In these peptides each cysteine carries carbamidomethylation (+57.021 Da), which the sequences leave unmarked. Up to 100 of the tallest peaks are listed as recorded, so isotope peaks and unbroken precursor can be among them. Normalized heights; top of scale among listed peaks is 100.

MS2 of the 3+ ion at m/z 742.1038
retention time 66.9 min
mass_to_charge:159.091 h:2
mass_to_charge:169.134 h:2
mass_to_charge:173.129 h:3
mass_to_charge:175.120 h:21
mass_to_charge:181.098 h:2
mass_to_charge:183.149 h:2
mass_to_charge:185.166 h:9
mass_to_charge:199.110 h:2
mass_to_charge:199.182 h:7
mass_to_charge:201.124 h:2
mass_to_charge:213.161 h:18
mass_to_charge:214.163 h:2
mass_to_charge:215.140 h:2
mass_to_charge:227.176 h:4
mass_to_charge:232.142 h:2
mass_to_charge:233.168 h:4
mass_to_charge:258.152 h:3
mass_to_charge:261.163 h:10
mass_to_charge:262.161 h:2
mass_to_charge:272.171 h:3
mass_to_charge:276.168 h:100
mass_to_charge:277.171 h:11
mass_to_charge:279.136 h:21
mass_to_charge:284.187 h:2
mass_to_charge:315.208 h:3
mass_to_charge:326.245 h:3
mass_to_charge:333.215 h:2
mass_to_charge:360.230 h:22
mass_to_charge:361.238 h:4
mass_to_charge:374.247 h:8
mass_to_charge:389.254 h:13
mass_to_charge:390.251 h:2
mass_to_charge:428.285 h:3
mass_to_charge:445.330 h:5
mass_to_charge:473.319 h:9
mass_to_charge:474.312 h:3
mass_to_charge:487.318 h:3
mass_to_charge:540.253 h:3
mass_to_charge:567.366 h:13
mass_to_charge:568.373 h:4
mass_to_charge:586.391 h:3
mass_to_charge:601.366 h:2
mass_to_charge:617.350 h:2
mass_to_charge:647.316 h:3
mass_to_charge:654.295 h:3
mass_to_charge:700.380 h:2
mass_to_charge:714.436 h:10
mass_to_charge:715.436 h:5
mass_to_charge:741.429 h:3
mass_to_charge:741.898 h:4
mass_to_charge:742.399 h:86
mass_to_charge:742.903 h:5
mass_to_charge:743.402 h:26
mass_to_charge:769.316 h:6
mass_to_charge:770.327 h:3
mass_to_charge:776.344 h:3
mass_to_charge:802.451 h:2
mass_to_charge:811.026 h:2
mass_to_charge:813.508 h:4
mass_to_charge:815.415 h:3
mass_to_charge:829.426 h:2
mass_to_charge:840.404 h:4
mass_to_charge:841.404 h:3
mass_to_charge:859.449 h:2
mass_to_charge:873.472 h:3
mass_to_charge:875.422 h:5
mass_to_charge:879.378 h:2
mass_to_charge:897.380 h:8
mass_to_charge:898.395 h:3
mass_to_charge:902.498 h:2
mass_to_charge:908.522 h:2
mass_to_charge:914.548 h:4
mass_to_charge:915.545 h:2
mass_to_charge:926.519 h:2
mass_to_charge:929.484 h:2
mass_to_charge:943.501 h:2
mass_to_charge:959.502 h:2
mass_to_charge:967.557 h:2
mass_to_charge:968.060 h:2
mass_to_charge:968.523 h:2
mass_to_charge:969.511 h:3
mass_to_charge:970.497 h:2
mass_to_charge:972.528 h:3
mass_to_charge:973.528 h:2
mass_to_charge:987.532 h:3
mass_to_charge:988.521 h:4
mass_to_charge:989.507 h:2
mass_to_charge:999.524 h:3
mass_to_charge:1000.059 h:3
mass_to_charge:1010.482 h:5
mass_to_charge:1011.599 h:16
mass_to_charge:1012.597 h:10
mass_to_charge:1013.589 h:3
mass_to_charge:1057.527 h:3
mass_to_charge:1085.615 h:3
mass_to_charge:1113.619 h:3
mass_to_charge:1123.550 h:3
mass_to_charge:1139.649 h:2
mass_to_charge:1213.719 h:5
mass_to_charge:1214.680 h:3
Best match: LLM[+15.9949]DDLK[+28.0313]VLQPTVFPVVPR
Confidence in the match: fairly confident
Close rivals: none
Modifications: oxidation on M3 and dimethylation on K7
Molecular formula: C104H174N24O27S
Theoretical neutral mass: 2223.2701 Da
Share of listed intensity explained: 19%
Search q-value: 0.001
Matched peaks:
ion	m/z
y1+	175.120
a2+	199.182
b2+	227.176
y2+	272.171
y5++	284.187
y5+	567.366
y5+ isotope	568.373
y6+	714.436
y6+ isotope	715.436
y14++	811.026
y7+	813.508
b7+	873.472
y8+	914.548
y8+ isotope	915.545
b17-H2O++	968.060
b8+	972.528
b8+ isotope	973.528
y9+	1011.599
y9+ isotope	1012.597
b9+	1085.615
y10+	1139.649

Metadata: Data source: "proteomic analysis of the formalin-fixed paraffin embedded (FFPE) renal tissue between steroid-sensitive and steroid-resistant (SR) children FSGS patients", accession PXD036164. The sample was obtained from Homo sapiens. Experimental condition: material: kidney biopsy, formalin-fixed paraffin-embedded; clinical group: focal segmental glomerulosclerosis (children). Proteolytic enzyme: trypsin. The mass spectrometer used was Q Exactive HF, with HCD as the fragmentation method.